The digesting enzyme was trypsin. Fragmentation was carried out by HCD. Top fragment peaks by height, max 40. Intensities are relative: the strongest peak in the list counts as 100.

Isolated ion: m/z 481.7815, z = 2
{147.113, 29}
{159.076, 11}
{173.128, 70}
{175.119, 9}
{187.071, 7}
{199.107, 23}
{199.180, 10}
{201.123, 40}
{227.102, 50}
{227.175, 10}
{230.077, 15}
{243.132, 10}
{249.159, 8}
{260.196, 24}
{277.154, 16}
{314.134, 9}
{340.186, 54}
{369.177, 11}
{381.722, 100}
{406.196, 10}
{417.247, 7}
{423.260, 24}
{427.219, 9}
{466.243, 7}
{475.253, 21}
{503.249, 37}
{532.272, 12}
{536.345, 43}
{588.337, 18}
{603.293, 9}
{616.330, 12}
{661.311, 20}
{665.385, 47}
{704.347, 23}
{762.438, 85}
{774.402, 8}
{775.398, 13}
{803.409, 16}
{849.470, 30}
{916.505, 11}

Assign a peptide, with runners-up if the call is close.
ISPELYLK (prob. 99%)

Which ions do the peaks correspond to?
381.722 (y6^2), 762.438 (y6), 173.128 (a2), 340.186 (int PEL), 227.102 (int PE), 665.385 (y5), 536.345 (y4), 201.123 (b2), 503.249 (int PELY), 849.470 (y7), 147.113 (y1), 423.260 (y3), 260.196 (y2), 199.107 (int PE-28), 277.154 (int LY), 616.330 (int PELYL), 243.132 (int EL), 406.196 (int ELY), 314.134 (int SPE), 427.219 (b4), 249.159 (int LY-28)
Probably mixed in: DALEDLER, 2+, precursor 480.74. Ions: 175.119 (y1), 187.071 (b2), 417.247 (y3), 532.272 (y4), 661.311 (y5), 774.402 (y6)